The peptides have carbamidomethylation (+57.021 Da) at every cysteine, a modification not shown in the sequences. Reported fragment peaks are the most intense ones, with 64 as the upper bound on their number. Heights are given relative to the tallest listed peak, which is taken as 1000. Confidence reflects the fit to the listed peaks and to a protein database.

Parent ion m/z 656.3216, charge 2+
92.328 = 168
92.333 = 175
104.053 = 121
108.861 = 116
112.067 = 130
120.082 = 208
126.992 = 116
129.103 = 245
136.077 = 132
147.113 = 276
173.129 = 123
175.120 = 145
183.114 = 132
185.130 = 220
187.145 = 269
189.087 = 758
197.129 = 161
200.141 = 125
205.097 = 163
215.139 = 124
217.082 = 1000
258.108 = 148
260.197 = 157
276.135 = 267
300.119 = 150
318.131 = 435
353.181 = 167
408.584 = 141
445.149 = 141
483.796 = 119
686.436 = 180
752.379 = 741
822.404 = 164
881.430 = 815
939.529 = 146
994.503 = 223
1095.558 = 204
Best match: SETLESEEFLK
Assignment confidence: 99%
Other possibilities: none
Chemical formula: C57H90N12O23
Calculated monoisotopic mass: 1310.6242 Da
Matched intensity: 63%
Bonds covered: 6 of 10
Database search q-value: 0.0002
Identified fragments:
- 147.113: y1
- 260.197: y2
- 752.379: y6
- 881.430: y7
- 994.503: y8
- 1095.558: y9
- 217.082: b2
- 318.131: b3
- 129.103: y1-H2O
- 300.119: b3-H2O
- 189.087: a2
- 187.145: int. TL-CO
- 197.129: int. TL-H2O
- 215.139: int. TL
- 120.082: Imm-F

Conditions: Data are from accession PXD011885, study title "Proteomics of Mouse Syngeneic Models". The sample derives from Mus musculus. Sample details: strain: RENCA; tumor type: renal cancer; extract: membrane-enriched fraction. Protease: trypsin. Note that the data were acquired on Q Exactive with HCD fragmentation.